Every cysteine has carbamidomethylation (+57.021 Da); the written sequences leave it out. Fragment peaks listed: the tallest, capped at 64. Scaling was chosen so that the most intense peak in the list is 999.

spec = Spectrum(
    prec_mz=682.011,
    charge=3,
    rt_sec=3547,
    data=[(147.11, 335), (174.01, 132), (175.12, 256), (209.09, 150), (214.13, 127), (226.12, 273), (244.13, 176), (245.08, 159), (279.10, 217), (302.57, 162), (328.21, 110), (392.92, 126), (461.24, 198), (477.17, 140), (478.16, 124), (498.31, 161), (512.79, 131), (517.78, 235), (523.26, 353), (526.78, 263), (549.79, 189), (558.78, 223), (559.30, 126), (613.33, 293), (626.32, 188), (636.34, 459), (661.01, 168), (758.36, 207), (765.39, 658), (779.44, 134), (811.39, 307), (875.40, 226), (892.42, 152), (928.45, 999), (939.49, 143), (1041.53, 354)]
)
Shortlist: {"VRLEDM(ox)DKLYELFSNR": 0.99}
Modifications: oxidation on M6; Formula: C89H142N24O29S; Bond coverage: 9 of 15
Fragment annotation: 928.45 y7; 765.39 y6; 636.34 y5; 1041.53 y8; 523.26 y4; 811.39 b7-CH4SO; 613.33 b5; 175.12 y1; 875.40 b7; 558.78 b9^2; 549.79 b9-H2O^2; 244.13 int. DK; 498.31 b4; 245.08 int. ED

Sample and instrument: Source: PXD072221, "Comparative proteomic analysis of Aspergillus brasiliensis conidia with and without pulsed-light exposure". The sample analysed here came from Aspergillus brasiliensis CBS 101740. The sample: strain: CBS 101740; material: conidia; treatment: pulsed light; dose: 1.24 J/cm2. The protein sample was treated with trypsin for digestion. The data come from Q Exactive HF.